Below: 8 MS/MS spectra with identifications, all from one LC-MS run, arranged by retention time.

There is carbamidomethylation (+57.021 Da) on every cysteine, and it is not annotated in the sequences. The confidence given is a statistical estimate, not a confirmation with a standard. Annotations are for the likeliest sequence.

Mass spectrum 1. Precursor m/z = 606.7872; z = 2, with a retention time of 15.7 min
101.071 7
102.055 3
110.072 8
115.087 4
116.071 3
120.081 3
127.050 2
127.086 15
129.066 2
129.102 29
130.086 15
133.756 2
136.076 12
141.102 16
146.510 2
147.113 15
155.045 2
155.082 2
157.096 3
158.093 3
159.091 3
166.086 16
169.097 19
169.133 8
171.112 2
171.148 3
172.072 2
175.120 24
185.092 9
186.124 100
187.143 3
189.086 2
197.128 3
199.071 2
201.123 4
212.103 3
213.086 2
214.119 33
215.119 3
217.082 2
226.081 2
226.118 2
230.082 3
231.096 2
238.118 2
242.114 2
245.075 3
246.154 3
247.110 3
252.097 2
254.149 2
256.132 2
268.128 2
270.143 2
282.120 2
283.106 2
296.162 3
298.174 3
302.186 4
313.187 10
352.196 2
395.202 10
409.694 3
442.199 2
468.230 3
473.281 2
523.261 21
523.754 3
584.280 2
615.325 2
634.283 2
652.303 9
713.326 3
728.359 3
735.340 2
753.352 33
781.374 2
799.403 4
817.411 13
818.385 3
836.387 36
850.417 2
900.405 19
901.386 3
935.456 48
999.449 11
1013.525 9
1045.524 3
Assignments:
* 101.071 = Imm-Q
* 102.055 = Imm-E
* 136.076 = Imm-Y
* 158.093 = y1-NH3+
* 175.120 = y1+
* 186.124 = a2+
* 213.086 = internal-TE-H2O
* 214.119 = b2+
* 215.119 = b2+ iso1
* 231.096 = internal-TE
* 247.110 = internal-VM(ox)
* 296.162 = b3-NH3+
* 313.187 = b3+
* 395.202 = y3+
* 523.261 = y4+
* 634.283 = y5-H2O+
* 652.303 = y5+
* 735.340 = y6-H2O+
* 753.352 = y6+
* 818.385 = b7+
* 836.387 = y7-CH4SO+
* 900.405 = y7+
* 935.456 = y8-CH4SO+
* 999.449 = y8+
Interpretation: NVVM(ox)TEQGYR (prob. 99%)
Chemical formula: C50H81N15O18S | Precursor error: -0.5 ppm | Explained intensity: 57% | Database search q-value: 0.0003 | Protein match: Protein translocase subunit SecA (secA, B7FNY2) | Order not shown by the fragments: N1-V2, G8-Y9

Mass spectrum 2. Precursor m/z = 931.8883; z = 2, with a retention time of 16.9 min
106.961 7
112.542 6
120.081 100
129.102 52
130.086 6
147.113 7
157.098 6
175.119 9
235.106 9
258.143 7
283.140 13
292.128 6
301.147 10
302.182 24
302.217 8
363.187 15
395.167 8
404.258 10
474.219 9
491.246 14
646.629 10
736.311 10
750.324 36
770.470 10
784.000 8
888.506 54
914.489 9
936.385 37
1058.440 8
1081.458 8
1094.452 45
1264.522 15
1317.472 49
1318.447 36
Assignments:
* 120.081 = Imm-F
* 129.102 = a2+
* 130.086 = y1-NH3+
* 147.113 = y1+
* 157.098 = b2+
* 235.106 = internal-FS
* 258.143 = y2-H2O+
* 292.128 = internal-FSG
* 363.187 = y3+
* 474.219 = y4-NH3+
* 491.246 = y4+
* 750.324 = y7+
* 936.385 = y9+
* 1094.452 = y11+
* 1264.522 = y13-CH4SO+
Interpretation: GVFSGSSM(ox)GTGEGSDQSEK (prob. 90%)
Chemical formula: C73H115N21O34S | Precursor error: -0.8 ppm | Explained intensity: 55% | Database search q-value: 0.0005 | Protein match: Lon N-terminal domain-containing protein (PTTT1_LOCUS37390, A0A8J9X6G6) | Order not shown by the fragments: G1-V2, F3-M8, G9-T10, G11-E12, G13-D15, S17-E18

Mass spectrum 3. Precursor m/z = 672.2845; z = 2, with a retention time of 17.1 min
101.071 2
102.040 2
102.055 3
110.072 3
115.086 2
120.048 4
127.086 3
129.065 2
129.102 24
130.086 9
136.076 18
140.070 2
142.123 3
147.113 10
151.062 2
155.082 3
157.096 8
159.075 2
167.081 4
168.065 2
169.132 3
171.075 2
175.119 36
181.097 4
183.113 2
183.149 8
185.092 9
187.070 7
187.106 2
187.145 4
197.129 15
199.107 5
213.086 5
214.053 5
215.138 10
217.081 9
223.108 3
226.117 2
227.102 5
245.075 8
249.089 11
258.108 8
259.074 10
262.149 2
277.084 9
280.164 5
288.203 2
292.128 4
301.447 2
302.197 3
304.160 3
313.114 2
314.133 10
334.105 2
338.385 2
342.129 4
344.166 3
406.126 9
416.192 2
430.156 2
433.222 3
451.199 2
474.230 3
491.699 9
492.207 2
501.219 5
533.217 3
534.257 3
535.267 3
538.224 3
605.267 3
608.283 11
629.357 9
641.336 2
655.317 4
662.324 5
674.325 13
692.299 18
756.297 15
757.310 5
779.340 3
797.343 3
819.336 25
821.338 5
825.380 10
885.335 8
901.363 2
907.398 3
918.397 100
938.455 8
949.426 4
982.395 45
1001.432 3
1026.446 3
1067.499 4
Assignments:
* 102.055 = Imm-E
* 175.119 = y1+
* 187.145 = a2+
* 197.129 = b2-H2O+
* 215.138 = b2+
* 304.160 = y2+
* 314.133 = internal-PES
* 344.166 = b3-H2O+
* 451.199 = y3+
* 474.230 = y4-CH4SO+
* 491.699 = y8++
* 538.224 = y4+
* 605.267 = y5-CH4SO+
* 692.299 = y6-CH4SO+
* 756.297 = y6+
* 821.338 = y7-CH4SO+
* 885.335 = y7+
* 918.397 = y8-CH4SO+
* 982.395 = y8+
Interpretation: LTM(ox)PESMSM(ox)ER (prob. 95%)
Chemical formula: C52H90N14O21S3 | Precursor error: -1.7 ppm | Explained intensity: 42% | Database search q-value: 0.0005 | Protein match: Tryptophan synthase beta chain-like PALP domain-containing protein (PTTT1_LOCUS30265, A0A8J9T8I4) | Order not shown by the fragments: L1-T2, S6-M7

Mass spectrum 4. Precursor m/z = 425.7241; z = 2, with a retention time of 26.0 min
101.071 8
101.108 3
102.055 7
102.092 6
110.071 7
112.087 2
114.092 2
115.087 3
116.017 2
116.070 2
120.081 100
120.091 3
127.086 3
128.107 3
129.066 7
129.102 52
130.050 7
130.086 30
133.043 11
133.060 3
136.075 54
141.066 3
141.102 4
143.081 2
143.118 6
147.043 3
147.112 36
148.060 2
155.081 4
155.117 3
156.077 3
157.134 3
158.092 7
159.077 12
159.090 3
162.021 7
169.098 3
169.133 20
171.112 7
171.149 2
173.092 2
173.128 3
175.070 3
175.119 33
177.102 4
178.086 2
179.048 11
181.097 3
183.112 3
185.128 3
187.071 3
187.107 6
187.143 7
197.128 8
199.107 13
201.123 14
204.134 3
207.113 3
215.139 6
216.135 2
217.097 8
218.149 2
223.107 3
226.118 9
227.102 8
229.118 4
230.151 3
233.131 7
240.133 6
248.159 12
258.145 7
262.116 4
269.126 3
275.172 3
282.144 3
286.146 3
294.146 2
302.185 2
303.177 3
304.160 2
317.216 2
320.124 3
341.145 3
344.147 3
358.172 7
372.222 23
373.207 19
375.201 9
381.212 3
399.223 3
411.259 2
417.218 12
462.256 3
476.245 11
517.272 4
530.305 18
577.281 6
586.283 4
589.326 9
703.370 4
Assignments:
* 102.055 = Imm-E
* 112.087 = Imm-R-NH3
* 120.081 = Imm-F
* 158.092 = y1-NH3+
* 175.119 = y1+
* 262.116 = b2+
* 286.146 = y2-H2O+
* 304.160 = y2+
* 358.172 = b3-NH3+
* 375.201 = b3+
* 476.245 = b4+
* 589.326 = y5+
* 703.370 = y6+
Interpretation: FNITAER (prob. 98%)
Chemical formula: C37H59N11O12 | Precursor error: -1.0 ppm | Explained intensity: 24% | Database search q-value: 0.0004 | Protein match: Uncharacterized protein (PTTT1_LOCUS7365, A0A8J9WZM7) | Order not shown by the fragments: none

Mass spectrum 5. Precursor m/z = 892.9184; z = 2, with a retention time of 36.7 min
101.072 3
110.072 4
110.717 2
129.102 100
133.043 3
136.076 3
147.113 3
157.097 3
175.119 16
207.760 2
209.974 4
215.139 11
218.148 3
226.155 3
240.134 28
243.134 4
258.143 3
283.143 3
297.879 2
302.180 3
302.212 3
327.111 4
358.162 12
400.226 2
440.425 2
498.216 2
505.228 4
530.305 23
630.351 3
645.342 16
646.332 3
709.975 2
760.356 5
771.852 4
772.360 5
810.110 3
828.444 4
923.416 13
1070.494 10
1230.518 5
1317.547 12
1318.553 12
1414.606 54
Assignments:
* 101.072 = Imm-Q
* 133.043 = Imm-C(cam)
* 136.076 = Imm-Y
* 175.119 = y1+
* 215.139 = a2+
* 226.155 = internal-KP
* 240.134 = internal-EK-H2O
* 243.134 = b2+
* 258.143 = internal-EK
* 530.305 = y4+
* 760.356 = y6+
* 771.852 = y12++
* 772.360 = y12++ iso1
* 923.416 = y7+
* 1070.494 = y8+
* 1230.518 = y9+
* 1317.547 = y10+
* 1318.553 = y10+ iso1
* 1414.606 = y11+
Interpretation: IEKPSCFYDDNLQR (prob. 99%)
Chemical formula: C77H117N21O26S | Precursor error: +1.3 ppm | Explained intensity: 53% | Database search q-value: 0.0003 | Order not shown by the fragments: I1-E2, N11-Q13

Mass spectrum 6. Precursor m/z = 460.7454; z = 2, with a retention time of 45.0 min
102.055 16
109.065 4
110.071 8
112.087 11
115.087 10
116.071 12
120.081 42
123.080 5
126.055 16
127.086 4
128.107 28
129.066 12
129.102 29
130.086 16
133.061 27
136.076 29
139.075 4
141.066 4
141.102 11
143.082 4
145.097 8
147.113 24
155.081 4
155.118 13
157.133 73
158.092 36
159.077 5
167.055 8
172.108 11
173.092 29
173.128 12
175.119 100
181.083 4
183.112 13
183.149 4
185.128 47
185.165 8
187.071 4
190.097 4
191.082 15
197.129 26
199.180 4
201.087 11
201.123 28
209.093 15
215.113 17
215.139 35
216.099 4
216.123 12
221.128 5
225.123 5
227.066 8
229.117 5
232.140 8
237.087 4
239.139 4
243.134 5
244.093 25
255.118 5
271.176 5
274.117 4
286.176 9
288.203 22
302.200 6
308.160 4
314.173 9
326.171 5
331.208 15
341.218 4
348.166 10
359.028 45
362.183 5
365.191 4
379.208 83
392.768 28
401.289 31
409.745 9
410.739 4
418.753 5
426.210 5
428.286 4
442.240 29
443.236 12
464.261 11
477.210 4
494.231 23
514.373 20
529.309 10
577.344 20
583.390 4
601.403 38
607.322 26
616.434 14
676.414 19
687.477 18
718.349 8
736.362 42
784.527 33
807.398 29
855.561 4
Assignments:
* 102.055 = Imm-E
* 112.087 = Imm-R-NH3
* 120.081 = Imm-F
* 157.133 = a2+
* 158.092 = y1-NH3+
* 175.119 = y1+
* 185.128 = b2+
* 286.176 = a3+
* 314.173 = b3+
* 362.183 = y3-NH3+
* 379.208 = y3+
* 477.210 = y4-NH3+
* 494.231 = y4+
* 607.322 = y5+
* 718.349 = y6-H2O+
* 736.362 = y6+
* 807.398 = y7+
Interpretation: LAELDGFR (prob. 99%)
Chemical formula: C41H65N11O13 | Precursor error: -0.1 ppm | Explained intensity: 35% | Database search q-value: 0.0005 | Protein match: ABM domain-containing protein (PHATRDRAFT_42523, B7FRK6) | Order not shown by the fragments: G6-F7

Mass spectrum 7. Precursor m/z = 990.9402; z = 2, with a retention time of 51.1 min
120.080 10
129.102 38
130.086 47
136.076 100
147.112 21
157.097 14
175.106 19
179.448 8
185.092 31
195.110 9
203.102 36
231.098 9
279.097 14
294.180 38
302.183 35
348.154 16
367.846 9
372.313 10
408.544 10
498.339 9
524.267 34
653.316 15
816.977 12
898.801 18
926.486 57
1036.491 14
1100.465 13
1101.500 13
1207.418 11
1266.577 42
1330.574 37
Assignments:
* 120.080 = Imm-F
* 129.102 = y1-H2O+
* 130.086 = y1-NH3+
* 136.076 = Imm-Y
* 147.112 = y1+
* 175.106 = a2+
* 185.092 = b2-H2O+
* 203.102 = b2+
* 231.098 = internal-TE
* 279.097 = internal-YD
* 294.180 = y2+
* 348.154 = b3-H2O+
* 524.267 = y4+
* 653.316 = y5+
* 1036.491 = y9-CH4SO+
* 1266.577 = y11-CH4SO+
* 1330.574 = y11+
Interpretation: TTYDGLTETM(ox)QAETEFK (prob. 90%)
Chemical formula: C84H129N19O34S | Precursor error: -0.6 ppm | Explained intensity: 69% | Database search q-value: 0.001 | Protein match: Aminopeptidase N (PTTT1_LOCUS22163, A0A8J9S8T6) | Order not shown by the fragments: Y3-L6, T7-A12, T14-E15

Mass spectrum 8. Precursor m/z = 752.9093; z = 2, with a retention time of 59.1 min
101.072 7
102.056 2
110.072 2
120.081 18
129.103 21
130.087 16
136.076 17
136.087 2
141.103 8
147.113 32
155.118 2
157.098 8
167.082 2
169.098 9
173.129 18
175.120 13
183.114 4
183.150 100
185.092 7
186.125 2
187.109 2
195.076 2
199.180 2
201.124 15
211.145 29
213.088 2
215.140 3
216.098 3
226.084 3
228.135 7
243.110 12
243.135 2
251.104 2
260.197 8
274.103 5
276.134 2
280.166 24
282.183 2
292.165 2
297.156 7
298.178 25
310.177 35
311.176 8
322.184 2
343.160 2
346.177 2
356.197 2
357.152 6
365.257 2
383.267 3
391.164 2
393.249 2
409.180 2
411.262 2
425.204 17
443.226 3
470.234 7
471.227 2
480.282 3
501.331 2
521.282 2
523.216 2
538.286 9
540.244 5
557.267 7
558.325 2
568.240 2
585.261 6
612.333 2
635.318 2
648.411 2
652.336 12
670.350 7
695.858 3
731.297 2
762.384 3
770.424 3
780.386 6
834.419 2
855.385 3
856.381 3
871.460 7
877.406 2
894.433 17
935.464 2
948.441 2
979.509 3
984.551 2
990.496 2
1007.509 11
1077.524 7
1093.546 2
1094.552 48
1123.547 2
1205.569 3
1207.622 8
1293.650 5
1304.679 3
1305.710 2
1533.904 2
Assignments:
* 101.072 = Imm-Q
* 129.103 = y1-H2O+
* 130.087 = y1-NH3+
* 136.076 = Imm-Y
* 147.113 = y1+
* 157.098 = internal-SP-CO
* 167.082 = internal-SP-H2O
* 173.129 = a2+
* 183.114 = b2-H2O+
* 183.150 = internal-PI-CO
* 185.092 = internal-SP
* 201.124 = b2+
* 211.145 = internal-PI
* 228.135 = internal-LN
* 243.110 = internal-NQ
* 280.166 = b3-H2O+
* 292.165 = y2-H2O+
* 298.178 = b3+
* 310.177 = y2+
* 343.160 = internal-NID
* 356.197 = internal-LNQ
* 357.152 = internal-NQN
* 383.267 = a4+
* 393.249 = b4-H2O+
* 411.262 = b4+
* 425.204 = y3+
* 443.226 = internal-SLNQ
* 470.234 = internal-LNQN
* 480.282 = b5-H2O+
* 538.286 = y4+
* 652.336 = y5+
* 762.384 = y6-H2O+
* 780.386 = y6+
* 877.406 = y7-NH3+
* 894.433 = y7+
* 990.496 = y8-NH3+
* 1007.509 = y8+
* 1077.524 = y9-NH3+
* 1094.552 = y9+
* 1207.622 = y10+
* 1304.679 = y11+
Interpretation: LSPISLNQNIDYK (prob. 90%)
Chemical formula: C67H109N17O22 | Precursor error: +7.1 ppm | Explained intensity: 73% | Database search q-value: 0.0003 | Protein match: Small ribosomal subunit protein bS18c (rps18, A0T0D4) | Order not shown by the fragments: L1-S2

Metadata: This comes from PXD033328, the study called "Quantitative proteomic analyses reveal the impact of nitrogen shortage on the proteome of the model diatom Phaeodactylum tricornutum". Source species: Phaeodactylum tricornutum. Conditions of this sample: strain: Pt1 CCMP2561; material: cells; time: 7 days. Protease used: trypsin. Acquisition: HCD on Q Exactive HF.